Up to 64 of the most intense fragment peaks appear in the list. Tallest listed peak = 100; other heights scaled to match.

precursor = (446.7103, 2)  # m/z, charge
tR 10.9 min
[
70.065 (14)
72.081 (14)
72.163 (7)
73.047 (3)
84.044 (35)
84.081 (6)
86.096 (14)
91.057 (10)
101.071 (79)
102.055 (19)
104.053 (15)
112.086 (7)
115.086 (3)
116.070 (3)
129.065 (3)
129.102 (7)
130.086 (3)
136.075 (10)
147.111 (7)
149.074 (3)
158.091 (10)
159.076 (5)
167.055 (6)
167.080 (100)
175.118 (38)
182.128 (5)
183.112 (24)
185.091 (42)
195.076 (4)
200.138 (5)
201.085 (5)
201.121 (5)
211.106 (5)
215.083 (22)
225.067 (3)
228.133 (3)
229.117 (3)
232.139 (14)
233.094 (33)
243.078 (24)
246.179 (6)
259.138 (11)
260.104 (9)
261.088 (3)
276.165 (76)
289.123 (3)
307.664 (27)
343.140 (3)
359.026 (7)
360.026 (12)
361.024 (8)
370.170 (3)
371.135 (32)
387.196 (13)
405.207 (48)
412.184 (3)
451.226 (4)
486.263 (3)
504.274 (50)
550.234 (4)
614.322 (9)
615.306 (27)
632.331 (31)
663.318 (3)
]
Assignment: EMQVETR, confident, 99%
Mods: none
Theoretical neutral mass: 891.4120 Da
Error: -6.7 ppm
Matched intensity: 63%
Cleavages seen: 5 of 6
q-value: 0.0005
Protein: Carboxy-terminal-processing protease (ctpA, A0A0K2GG72)
Taxon: Nitrospira moscoviensis
Neutral mass: 891.406 Da
Explained peaks:
[
70.065 (14) "none"
72.081 (14) "Imm-V"
72.163 (7) "none"
73.047 (3) "none"
84.044 (35) "Imm-E-H2O"
84.081 (6) "none"
86.096 (14) "none"
91.057 (10) "none"
101.071 (79) "Imm-Q"
102.055 (19) "a1"
104.053 (15) "Imm-M"
112.086 (7) "Imm-R-NH3"
115.086 (3) "none"
116.070 (3) "none"
129.065 (3) "none"
129.102 (7) "none"
130.086 (3) "none"
136.075 (10) "none"
147.111 (7) "none"
149.074 (3) "none"
158.091 (10) "y1-NH3"
159.076 (5) "none"
167.055 (6) "none"
167.080 (100) "none"
175.118 (38) "y1"
182.128 (5) "none"
183.112 (24) "none"
185.091 (42) "none"
195.076 (4) "none"
200.138 (5) "int. QV-CO"
201.085 (5) "none"
201.121 (5) "int. VE-CO"
211.106 (5) "int. VE-H2O"
215.083 (22) "none"
225.067 (3) "none"
228.133 (3) "int. QV"
229.117 (3) "int. VE"
232.139 (14) "none"
233.094 (33) "a2"
243.078 (24) "b2-H2O"
246.179 (6) "none"
259.138 (11) "y2-NH3"
260.104 (9) "int. MQ"
261.088 (3) "b2"
276.165 (76) "y2"
289.123 (3) "none"
307.664 (27) "y5-H2O++"
343.140 (3) "none"
359.026 (7) "none"
360.026 (12) "none"
361.024 (8) "none"
370.170 (3) "none"
371.135 (32) "b3-H2O"
387.196 (13) "y3-H2O"
405.207 (48) "y3"
412.184 (3) "none"
451.226 (4) "none"
486.263 (3) "y4-H2O"
504.274 (50) "y4"
550.234 (4) "none"
614.322 (9) "y5-H2O"
615.306 (27) "y5-NH3"
632.331 (31) "y5"
663.318 (3) "none"
]

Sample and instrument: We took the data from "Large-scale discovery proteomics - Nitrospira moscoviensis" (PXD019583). Sample organism: Nitrospira moscoviensis. Recorded for this sample: run type: fraction series; strain: M-1; genome: NZ_CP011801.1; material: cells; medium: NOB mineral salts medium with nitrite; setting: membrane bioreactor, steady state; extract: soluble protein fraction, high pH reversed-phase fractionated; fraction: high pH fraction 1. Enzyme used for proteolysis: trypsin. Instrument: Q Exactive.